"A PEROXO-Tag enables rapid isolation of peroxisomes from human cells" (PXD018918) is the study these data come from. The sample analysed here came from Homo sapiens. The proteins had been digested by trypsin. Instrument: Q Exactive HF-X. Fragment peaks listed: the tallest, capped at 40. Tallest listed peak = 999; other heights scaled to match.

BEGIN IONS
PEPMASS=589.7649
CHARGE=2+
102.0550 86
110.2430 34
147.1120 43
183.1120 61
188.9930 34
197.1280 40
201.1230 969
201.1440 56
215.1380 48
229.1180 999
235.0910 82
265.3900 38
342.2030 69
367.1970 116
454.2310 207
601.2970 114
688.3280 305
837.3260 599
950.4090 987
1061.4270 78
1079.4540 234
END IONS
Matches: {"VELC[+45.9877]SFSGYK": "99%"}
Calculated monoisotopic mass: 1177.5148 Da
Precursor error: +0.4 ppm
Backbone bonds with an ion: 8 of 9
From protein: Large ribosomal subunit protein eL24 (RPL24, P83731)
Location: 3-12
Protein's organism: Homo sapiens
Measured neutral mass: 1177.515 Da
Order not shown by the fragments: G8-Y9
Fragment matches: 102.0550 imm E; 147.1120 y1; 201.1230 a2; 229.1180 b2; 342.2030 b3; 367.1970 y3; 454.2310 y4; 601.2970 y5; 688.3280 y6; 837.3260 y7; 950.4090 y8; 1079.4540 y9